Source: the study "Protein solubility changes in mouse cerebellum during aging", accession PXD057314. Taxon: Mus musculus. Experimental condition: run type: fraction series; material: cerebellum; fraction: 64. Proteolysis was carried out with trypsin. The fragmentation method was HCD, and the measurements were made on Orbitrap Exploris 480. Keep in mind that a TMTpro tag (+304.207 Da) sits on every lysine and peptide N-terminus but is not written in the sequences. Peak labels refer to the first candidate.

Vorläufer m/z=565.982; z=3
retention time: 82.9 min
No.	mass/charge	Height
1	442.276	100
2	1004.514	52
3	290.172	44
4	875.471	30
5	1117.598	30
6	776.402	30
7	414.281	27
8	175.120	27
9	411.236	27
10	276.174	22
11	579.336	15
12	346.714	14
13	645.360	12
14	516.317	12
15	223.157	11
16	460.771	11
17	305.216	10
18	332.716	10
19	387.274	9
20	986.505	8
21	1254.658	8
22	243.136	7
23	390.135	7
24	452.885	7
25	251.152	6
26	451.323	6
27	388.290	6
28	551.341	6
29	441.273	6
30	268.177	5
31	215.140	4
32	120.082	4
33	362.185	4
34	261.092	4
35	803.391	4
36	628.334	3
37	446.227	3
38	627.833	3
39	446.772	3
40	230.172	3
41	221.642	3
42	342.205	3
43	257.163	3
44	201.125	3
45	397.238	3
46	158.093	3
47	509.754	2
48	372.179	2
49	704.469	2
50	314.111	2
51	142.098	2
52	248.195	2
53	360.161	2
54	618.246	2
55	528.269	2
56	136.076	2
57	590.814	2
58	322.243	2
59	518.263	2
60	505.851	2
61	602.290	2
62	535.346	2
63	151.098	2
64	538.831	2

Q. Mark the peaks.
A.
* 442.276 = b1
* 1004.514 = y8
* 290.172 = b2²⁺
* 875.471 = y7
* 1117.598 = y9
* 776.402 = y6
* 414.281 = a1
* 175.120 = y1
* 411.236 = b4²⁺
* 579.336 = b2
* 346.714 = b3²⁺
* 645.360 = y5
* 516.317 = y4
* 223.157 = int(HL-CO)
* 460.771 = b5²⁺
* 305.216 = cleaved tag
* 387.274 = y3
* 986.505 = y8-H2O
* 1254.658 = y10
* 243.136 = int(LE)
* 390.135 = int(MEE)
* 251.152 = int(HL)
* 551.341 = a2
* 215.140 = int(LE-CO)
* 261.092 = int(ME)
* 628.334 = y5-NH3
* 627.833 = y10²⁺
* 221.642 = b1²⁺
* 342.205 = int(LEV)
* 257.163 = y2-NH3
* 158.093 = y1-NH3
* 372.179 = int(EEL)
* 360.161 = int(EVM)
* 590.814 = b7²⁺

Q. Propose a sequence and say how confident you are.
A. HHLEVMEELVR - very high, 99%

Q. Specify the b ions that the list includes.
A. b1, b2, b3, b4, b5 and b7.

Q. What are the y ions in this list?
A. y1, y3, y4, y5, y6, y7, y8, y9 and y10.